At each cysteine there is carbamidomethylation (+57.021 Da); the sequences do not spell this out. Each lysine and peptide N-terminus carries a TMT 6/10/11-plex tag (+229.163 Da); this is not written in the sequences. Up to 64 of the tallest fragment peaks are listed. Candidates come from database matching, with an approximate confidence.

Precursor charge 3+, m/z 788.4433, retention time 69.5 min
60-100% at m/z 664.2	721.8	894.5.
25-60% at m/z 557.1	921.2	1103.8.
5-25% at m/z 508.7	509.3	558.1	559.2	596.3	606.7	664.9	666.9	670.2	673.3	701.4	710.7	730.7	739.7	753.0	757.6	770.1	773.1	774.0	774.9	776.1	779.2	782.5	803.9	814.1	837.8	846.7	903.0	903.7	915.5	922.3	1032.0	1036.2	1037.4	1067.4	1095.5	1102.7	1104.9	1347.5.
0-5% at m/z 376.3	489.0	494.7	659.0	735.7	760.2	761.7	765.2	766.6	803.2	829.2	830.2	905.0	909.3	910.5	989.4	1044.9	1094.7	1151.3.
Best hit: ATSGLKPVDN(+0.98)GCVAFVLR (0.90)
Molecular formula: C99[13C]8H177N25[15N]2O30S; Monoisotopic mass: 2362.3084 Da; Intensity explained: 47%; Bond coverage: 11 of 17; Organism: Mus musculus; Neutral mass: 2362.308 Da; Order not fixed by the main ion series: T2-S3, G11-C12, V13-A14, F15-R18
Matched peaks: 721.8 [b10++], 664.2 [b9++], 921.2 [y8], 557.1 [b7++], 1036.2 [y9], 782.5 [p-H2O+++], 508.7 [b6++], 1347.5 [y12], 922.3 [y8 M+1], 1037.4 [y9 M+1], 606.7 [b8++ or y14+++], 915.5 [b14++], 1032.0 [y17++], 1151.3 [y10], 659.0 [b5], 830.2 [b12++], 489.0 [b3], 909.3 [y14++]

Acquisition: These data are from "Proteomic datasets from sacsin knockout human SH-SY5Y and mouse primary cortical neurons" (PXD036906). The sample was sourced from Mus musculus. Digested with trypsin. Fragmentation was done with CID. The fragment scans are low resolution (about ±0.5 m/z).